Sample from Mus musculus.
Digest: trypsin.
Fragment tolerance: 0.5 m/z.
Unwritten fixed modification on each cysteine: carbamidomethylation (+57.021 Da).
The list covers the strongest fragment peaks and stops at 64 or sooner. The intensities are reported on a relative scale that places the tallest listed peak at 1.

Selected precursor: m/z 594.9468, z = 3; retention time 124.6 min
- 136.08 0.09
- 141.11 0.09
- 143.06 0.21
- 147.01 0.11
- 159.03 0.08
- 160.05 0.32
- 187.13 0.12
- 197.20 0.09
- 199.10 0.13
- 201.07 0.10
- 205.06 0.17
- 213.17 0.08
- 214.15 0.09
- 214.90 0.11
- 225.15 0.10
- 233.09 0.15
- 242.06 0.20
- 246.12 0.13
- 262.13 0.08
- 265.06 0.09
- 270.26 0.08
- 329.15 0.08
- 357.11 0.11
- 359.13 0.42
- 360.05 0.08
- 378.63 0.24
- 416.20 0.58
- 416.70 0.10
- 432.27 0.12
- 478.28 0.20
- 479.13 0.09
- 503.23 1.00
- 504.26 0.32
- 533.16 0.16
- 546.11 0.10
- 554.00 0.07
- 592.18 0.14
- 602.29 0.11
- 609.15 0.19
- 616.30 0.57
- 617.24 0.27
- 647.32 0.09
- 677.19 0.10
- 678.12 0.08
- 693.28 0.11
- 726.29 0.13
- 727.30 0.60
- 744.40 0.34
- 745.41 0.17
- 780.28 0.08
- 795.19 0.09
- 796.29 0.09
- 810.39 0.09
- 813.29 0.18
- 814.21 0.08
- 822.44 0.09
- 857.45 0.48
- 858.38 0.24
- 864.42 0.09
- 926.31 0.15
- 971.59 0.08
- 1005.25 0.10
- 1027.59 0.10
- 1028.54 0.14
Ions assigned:
| m/z | ion |
|---|---|
| 147.01 | y1 +K |
| 262.13 | y2 +D |
| 359.13 | y3 +P |
| 416.20 | y4 +G |
| 503.23 | y5 +S |
| 616.30 | y6 +L |
| 744.40 | y7 +Q |
| 857.45 | y8 +L |
| 1027.59 | y10 +GL |
| 233.09 | b2 +MT |
| 478.28 | b4 +MN |
| 609.15 | b5 +M |
| 813.29 | b7 +M[+15.9949]G |
| 926.31 | b8 +L |
| 727.30 | y7-NH3 |
| 592.18 | b5-NH3 |
| 205.06 | a2 |
| 360.05 | y3 13C |
| 479.13 | b4 13C |
| 504.26 | y5 13C |
| 617.24 | y6 13C |
| 745.41 | y7 13C |
| 814.21 | b7 13C |
| 858.38 | y8 13C |
Top candidate: MTMNMM[+15.9949]GLLQLSGPDK, fairly confident
Theoretical neutral mass: 1781.8184 Da; Error: +0.1 ppm; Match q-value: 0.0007; Protein's organism: Mus musculus; Measured neutral mass: 1781.819 Da; Stretches of unproven order: M1-T2, M3-N4